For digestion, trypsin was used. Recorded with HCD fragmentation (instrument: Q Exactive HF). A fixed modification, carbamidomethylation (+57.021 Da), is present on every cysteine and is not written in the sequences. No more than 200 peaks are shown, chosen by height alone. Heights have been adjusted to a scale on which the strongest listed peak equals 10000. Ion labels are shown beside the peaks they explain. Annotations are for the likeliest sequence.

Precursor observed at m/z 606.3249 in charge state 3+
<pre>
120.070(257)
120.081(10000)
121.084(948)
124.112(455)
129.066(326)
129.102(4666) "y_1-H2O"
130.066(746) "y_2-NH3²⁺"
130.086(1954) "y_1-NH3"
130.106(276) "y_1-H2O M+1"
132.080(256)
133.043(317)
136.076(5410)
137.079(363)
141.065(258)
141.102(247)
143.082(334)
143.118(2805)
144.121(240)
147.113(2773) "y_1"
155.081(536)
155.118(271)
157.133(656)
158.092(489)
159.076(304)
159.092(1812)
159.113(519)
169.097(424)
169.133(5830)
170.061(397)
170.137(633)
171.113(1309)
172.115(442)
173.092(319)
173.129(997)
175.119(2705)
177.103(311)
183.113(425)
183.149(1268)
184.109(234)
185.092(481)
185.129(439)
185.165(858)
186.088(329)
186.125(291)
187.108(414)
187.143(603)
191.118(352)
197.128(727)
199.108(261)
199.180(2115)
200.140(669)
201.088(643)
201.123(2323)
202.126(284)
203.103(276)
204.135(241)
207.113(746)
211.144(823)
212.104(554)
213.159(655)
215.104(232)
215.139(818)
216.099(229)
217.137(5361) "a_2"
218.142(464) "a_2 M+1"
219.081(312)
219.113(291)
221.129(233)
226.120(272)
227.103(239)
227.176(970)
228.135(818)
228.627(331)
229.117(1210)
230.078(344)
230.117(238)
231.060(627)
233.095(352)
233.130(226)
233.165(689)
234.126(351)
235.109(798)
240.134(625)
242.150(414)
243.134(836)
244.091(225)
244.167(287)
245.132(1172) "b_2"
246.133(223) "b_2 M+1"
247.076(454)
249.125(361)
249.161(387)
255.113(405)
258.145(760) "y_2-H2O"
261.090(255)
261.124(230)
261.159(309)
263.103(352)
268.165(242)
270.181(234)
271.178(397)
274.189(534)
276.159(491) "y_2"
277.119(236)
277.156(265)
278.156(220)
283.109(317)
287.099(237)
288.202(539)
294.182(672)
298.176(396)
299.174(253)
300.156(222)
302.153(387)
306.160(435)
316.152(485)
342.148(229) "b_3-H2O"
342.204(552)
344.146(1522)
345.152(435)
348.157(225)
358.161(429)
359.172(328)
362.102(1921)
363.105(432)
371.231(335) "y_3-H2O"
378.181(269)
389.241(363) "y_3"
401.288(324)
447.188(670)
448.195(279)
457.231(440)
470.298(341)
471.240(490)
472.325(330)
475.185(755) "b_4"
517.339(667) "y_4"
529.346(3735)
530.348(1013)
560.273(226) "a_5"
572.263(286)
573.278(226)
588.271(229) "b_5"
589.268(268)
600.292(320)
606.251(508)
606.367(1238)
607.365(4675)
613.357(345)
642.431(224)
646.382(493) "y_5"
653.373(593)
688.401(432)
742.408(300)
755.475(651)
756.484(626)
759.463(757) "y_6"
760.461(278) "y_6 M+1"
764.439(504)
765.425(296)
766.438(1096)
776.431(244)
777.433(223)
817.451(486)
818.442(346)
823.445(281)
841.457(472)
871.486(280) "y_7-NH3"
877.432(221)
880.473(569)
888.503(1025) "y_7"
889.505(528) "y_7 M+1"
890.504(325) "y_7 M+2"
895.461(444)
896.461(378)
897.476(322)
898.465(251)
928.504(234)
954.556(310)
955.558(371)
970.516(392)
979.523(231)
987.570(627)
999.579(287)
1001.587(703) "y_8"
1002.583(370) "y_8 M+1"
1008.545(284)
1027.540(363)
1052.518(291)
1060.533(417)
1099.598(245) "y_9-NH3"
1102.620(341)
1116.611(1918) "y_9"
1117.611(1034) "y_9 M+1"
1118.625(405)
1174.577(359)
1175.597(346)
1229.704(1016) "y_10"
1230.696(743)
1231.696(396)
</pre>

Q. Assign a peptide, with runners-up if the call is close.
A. IMDDIIDLELEKIEK
ID confidence: 0.99

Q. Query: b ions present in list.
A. b2, b4 and b5.

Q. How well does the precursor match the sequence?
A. The error is -0.6 ppm, given a calculated m/z of 606.3253.

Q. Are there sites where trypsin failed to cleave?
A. missed=1; after K12.